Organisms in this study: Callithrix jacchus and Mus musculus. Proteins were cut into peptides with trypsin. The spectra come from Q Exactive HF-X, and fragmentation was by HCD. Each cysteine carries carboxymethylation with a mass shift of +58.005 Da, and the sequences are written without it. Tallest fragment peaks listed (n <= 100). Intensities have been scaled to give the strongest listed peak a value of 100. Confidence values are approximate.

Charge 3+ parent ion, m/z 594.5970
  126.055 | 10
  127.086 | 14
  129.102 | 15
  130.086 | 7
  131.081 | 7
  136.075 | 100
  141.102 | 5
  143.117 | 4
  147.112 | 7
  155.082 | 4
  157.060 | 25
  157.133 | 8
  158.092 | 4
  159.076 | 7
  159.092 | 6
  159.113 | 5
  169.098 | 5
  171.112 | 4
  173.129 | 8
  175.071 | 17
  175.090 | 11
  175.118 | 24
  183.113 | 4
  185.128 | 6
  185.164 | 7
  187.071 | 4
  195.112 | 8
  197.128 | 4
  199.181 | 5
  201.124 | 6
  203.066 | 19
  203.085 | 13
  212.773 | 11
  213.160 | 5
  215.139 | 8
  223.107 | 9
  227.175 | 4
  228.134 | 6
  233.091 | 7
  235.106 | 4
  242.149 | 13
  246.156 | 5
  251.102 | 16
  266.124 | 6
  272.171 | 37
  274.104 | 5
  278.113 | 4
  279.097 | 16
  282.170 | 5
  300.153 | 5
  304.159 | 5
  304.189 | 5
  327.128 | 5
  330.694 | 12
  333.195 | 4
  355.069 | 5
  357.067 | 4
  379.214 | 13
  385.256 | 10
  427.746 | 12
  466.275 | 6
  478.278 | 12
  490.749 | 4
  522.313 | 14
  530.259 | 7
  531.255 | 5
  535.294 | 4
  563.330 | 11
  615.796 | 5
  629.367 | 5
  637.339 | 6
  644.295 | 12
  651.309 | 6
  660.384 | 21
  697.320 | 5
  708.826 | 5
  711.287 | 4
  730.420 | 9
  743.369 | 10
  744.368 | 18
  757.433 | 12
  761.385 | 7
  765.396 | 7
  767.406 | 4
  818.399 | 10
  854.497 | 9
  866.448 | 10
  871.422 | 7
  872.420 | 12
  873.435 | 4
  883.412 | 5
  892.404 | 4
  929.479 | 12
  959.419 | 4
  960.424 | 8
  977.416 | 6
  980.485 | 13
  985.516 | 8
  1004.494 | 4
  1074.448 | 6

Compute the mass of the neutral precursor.
Taking the proton mass 1.00728 off the m/z and then multiplying by 3 gives 1780.769 Da.

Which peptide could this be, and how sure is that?
SDYDASYNTQDHLPR
Chance of being right: 99%

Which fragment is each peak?
136.075 imm Y | 158.092 y1-NH3+ | 175.071 a2+ | 175.118 y1+ | 203.066 b2+ | 272.171 y2+ | 274.104 int(DAS) | 385.256 y3+ | 490.749 y8++ | 522.313 y4+ | 615.796 y10++ | 637.339 y5+ | 651.309 y11++ | 708.826 y12++ | 765.396 y6+ | 866.448 y7+ | 980.485 y8+